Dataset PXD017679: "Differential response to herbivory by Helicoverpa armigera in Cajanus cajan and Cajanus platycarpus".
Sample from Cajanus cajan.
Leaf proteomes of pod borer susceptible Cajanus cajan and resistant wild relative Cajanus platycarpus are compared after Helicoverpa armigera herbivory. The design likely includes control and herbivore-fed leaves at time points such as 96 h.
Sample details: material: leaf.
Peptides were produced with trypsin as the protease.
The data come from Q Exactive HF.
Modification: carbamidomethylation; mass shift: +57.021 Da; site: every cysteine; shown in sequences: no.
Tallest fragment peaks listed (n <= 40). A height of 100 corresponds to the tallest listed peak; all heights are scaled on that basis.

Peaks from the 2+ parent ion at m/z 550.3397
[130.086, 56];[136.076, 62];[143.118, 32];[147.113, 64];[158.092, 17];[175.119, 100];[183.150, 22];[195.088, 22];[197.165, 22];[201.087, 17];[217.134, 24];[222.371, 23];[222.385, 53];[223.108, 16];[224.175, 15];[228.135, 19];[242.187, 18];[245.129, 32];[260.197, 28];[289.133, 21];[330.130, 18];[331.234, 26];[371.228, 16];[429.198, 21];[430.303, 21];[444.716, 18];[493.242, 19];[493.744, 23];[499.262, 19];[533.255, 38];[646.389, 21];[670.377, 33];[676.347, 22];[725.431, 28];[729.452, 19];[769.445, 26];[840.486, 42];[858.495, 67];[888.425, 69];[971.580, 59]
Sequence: KLEAEVVALK
ID confidence: almost certain
Mods: none
Chemical formula: C50H90N12O15
Theoretical neutral mass: 1098.6649 Da
Bonds covered: 7 of 9
From protein: Rhodanese domain-containing protein (KK1_003001, A0A151SPJ4)
Position in protein: 279-288
Organism: Cajanus cajan
Explained peaks:
y1-NH3	130.086
y1	147.113
b2-H2O	224.175
b2	242.187
y2	260.197
internal-EAE	330.130
y3	331.234
b3	371.228
internal-EAEV	429.198
y4	430.303
b6	670.377
y7	729.452
b7	769.445
b8	840.486
y8	858.495
y9	971.580